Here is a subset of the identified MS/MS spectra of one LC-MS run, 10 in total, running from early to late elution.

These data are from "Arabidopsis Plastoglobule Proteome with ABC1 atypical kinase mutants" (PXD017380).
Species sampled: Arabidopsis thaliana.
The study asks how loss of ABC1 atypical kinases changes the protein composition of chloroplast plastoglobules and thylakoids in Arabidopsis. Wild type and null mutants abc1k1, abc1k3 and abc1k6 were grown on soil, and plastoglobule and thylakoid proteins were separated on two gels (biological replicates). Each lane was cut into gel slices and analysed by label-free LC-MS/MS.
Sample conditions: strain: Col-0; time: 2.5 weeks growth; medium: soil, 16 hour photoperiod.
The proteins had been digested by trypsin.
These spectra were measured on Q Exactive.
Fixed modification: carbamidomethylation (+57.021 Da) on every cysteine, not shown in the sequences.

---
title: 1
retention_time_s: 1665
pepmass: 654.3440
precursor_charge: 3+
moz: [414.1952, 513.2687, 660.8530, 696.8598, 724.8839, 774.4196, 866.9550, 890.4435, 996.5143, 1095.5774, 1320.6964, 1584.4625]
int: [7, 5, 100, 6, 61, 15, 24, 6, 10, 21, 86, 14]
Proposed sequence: VEANVGAPQVNYRESISK (highly likely)
Calculated mass: 1960.0014 Da
Intensity explained: 93%
Annotation:
414.1952: b4
513.2687: b5
660.8530: y11++
724.8839: y13++
774.4196: y14++
866.9550: y16++
996.5143: y8
1095.5774: y9
1320.6964: y11

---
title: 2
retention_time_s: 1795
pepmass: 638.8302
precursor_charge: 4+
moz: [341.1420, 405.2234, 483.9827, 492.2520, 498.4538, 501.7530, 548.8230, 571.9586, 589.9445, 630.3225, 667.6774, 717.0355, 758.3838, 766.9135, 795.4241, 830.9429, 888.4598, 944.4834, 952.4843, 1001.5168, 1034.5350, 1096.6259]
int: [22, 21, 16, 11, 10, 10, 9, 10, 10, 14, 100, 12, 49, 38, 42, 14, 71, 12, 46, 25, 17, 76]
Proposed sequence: IYQFPQDAGPMAHPVRPHSYIK (highly likely)
Calculated mass: 2551.2794 Da
Intensity explained: 68%
Annotation:
405.2234: internal AHPV
548.8230: y9++
630.3225: y5-NH3
667.6774: y18+++
766.9135: y13++
795.4241: y14++
830.9429: y15++
888.4598: y16++
952.4843: y17++
1096.6259: y9

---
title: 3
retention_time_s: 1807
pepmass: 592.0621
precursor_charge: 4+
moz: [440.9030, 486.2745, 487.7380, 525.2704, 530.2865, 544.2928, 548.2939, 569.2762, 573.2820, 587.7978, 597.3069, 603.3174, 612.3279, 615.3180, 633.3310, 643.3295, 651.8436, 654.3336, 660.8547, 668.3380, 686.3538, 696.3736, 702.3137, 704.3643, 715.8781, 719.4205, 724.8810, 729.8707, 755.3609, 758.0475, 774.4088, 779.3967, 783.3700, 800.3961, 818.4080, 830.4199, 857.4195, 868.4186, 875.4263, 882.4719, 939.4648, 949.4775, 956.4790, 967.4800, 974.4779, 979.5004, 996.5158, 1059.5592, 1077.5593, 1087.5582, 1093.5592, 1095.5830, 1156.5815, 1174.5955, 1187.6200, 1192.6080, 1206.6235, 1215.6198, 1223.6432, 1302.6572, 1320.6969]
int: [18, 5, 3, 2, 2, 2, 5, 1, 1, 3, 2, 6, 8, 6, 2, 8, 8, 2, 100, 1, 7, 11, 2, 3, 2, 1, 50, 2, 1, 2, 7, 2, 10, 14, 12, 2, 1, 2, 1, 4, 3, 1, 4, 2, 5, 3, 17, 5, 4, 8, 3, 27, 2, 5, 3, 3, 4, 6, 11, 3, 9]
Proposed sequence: EFKVEANVGAPQVNYRESISK (almost certain)
Calculated mass: 2364.2074 Da
Intensity explained: 75%
Annotation:
440.9030: y11+++
486.2745: b4-H2O
548.2939: y9++
603.3174: y10-H2O++
612.3279: y10++
615.3180: b5-H2O
633.3310: b5
651.8436: y11-H2O++
660.8547: y11++
686.3538: b6-H2O
696.3736: y12++
704.3643: b6
715.8781: y13-H2O++
724.8810: y13++
774.4088: y14++
800.3961: b7-H2O
818.4080: b7
882.4719: y7
956.4790: b9-H2O
996.5158: y8
1095.5830: y9
1206.6235: y10-NH3
1223.6432: y10
1320.6969: y11

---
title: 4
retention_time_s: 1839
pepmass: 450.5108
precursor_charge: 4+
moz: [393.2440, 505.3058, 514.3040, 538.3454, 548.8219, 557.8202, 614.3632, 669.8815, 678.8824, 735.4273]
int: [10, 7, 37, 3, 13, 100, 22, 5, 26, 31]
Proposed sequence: NSKIEISELNRVIQR (highly likely)
Calculated mass: 1798.0061 Da
Intensity explained: 91%
Protein's organism: Homo sapiens
Annotation:
393.2440: y6++
514.3040: y8++
557.8202: y9++
614.3632: y10++
669.8815: y11-H2O++
678.8824: y11++
735.4273: y12++

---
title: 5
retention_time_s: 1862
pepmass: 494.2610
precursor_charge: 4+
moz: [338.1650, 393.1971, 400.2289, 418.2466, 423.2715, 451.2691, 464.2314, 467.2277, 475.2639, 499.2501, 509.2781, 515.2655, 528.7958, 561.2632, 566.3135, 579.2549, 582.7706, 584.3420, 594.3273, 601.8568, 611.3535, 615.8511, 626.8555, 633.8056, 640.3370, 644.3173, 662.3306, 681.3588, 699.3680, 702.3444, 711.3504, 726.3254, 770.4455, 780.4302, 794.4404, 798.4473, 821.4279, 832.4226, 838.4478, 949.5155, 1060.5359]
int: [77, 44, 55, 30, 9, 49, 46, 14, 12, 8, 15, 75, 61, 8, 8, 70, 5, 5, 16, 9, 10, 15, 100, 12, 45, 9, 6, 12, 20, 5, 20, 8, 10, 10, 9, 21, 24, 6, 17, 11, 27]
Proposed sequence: TVHIPSGEKLSVFDAAM(ox)R (highly likely)
Calculated mass: 1973.0040 Da
Intensity explained: 30%
Annotation:
393.1971: y3
423.2715: a4
451.2691: b4
464.2314: y4
475.2639: b9++
566.3135: b11-H2O++
579.2549: y5
615.8511: b12-H2O++
662.3306: y6-CH4SO
726.3254: y6
821.4279: b8
949.5155: b9

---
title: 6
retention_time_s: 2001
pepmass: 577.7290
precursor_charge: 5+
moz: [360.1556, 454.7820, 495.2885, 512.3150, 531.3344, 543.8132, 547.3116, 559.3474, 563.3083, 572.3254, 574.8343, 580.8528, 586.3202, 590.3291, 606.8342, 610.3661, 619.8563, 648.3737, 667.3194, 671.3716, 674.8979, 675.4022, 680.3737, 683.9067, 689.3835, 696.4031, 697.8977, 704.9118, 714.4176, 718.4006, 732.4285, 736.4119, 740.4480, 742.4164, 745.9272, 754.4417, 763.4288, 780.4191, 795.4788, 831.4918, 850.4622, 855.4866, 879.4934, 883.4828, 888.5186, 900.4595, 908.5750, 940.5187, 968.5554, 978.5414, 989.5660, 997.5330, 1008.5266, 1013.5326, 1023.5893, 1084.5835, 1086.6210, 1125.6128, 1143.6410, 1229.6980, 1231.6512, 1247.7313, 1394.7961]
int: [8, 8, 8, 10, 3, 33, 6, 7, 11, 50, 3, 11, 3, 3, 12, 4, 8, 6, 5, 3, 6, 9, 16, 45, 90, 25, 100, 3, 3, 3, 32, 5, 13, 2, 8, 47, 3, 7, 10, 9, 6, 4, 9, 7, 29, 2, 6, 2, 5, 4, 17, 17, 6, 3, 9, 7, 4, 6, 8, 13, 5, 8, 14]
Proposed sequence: VGLKNPNRPIASFIFSGPTGVGKSELAK (highly likely)
Calculated mass: 2883.5971 Da
Intensity explained: 67%
Annotation:
495.2885: y10++
512.3150: b5
543.8132: y11++
547.3116: y5
563.3083: y12-H2O++
572.3254: y12++
580.8528: b11++
606.8342: y13-H2O++
675.4022: y6
680.3737: y14-H2O++
689.3835: y14++
697.8977: b13++
714.4176: y7-H2O
718.4006: b21+++
732.4285: y7
745.9272: y15++
754.4417: b14++
831.4918: y8
888.5186: y9
989.5660: y10
1086.6210: y11
1125.6128: y12-H2O
1143.6410: y12
1229.6980: b12-H2O
1247.7313: b12
1394.7961: b13

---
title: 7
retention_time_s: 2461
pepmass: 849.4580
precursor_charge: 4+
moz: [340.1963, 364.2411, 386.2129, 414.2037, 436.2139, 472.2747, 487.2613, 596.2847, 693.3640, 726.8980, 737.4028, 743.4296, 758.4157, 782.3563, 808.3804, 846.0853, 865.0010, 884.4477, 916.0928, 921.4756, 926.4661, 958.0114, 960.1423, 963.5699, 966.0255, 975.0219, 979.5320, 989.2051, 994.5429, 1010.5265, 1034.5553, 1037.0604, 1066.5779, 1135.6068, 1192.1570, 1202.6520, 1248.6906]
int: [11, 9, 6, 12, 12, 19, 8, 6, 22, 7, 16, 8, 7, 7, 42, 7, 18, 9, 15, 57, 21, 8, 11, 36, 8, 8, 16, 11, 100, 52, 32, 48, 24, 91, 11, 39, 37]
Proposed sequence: LDGQPELFIHIIPDKTNNTLTIIDSGIGMTK (highly likely)
Calculated mass: 3393.7854 Da
Intensity explained: 53%
Annotation:
414.2037: b4
436.2139: y4
693.3640: y7
737.4028: b13++
808.3804: y8
921.4756: y9
958.0114: b17-NH3++
994.5429: y27+++
1034.5553: y10
1066.5779: y20++
1135.6068: y11
1248.6906: y12

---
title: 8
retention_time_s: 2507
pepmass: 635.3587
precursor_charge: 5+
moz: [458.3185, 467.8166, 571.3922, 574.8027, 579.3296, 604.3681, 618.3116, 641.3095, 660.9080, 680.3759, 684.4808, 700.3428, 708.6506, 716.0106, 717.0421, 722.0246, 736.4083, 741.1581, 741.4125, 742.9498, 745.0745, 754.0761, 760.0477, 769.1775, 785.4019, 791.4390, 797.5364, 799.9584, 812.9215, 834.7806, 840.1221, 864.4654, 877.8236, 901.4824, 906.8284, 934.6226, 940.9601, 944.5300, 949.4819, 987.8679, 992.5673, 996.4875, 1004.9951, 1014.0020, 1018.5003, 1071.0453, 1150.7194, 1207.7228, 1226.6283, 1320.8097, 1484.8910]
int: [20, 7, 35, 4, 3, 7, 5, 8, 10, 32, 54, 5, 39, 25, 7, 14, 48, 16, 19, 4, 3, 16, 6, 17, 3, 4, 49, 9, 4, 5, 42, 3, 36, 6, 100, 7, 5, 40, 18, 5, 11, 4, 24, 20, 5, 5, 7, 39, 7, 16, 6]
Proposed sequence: VLELSLEEARQLGHNYIGSEHLLLGLLR (highly likely)
Calculated mass: 3171.7404 Da
Intensity explained: 44%
Annotation:
467.8166: y8++
571.3922: y5
604.3681: y11++
660.9080: y12++
684.4808: y6
840.1221: y22+++
877.8236: y23+++
906.8284: y24+++
934.6226: y8
944.5300: y25+++
1207.7228: y11
1320.8097: y12

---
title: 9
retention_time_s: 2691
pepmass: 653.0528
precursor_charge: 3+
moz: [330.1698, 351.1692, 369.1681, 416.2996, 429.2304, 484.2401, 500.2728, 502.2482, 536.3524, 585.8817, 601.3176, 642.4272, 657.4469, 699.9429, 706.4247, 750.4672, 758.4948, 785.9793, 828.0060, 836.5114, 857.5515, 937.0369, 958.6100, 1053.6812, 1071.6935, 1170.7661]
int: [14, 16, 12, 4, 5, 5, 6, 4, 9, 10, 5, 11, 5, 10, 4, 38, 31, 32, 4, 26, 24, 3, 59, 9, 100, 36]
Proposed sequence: EGVTATDLVLTVTQILRK (almost certain)
Calculated mass: 1956.1255 Da
Intensity explained: 88%
Annotation:
330.1698: internal TDL
416.2996: y3
536.3524: y9++
585.8817: y10++
642.4272: y11++
657.4469: y5
699.9429: y12++
750.4672: y13++
758.4948: y6
785.9793: y14++
828.0060: y15-NH3++
836.5114: y15++
857.5515: y7
958.6100: y8
1053.6812: y9-H2O
1071.6935: y9
1170.7661: y10

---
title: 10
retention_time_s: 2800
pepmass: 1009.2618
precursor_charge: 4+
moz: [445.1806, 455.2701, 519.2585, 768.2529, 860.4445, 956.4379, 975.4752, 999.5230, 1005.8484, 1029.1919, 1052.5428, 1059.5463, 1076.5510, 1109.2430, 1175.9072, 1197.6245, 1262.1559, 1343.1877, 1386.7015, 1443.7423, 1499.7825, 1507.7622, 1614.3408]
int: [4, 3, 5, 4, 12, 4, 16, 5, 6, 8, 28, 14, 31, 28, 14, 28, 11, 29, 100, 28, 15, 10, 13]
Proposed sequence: YTDESLVAAAQLSYQYISDRFLPDKAIDLIDEAGSR (highly likely)
Calculated mass: 4032.9957 Da
Intensity explained: 66%
Protein's organism: Arabidopsis thaliana
Annotation:
519.2585: y5
860.4445: y8
975.4752: y9
1052.5428: y28+++
1059.5463: y19++
1109.2430: y30+++
1197.6245: y21++
1343.1877: y23++
1386.7015: y24++
1499.7825: y14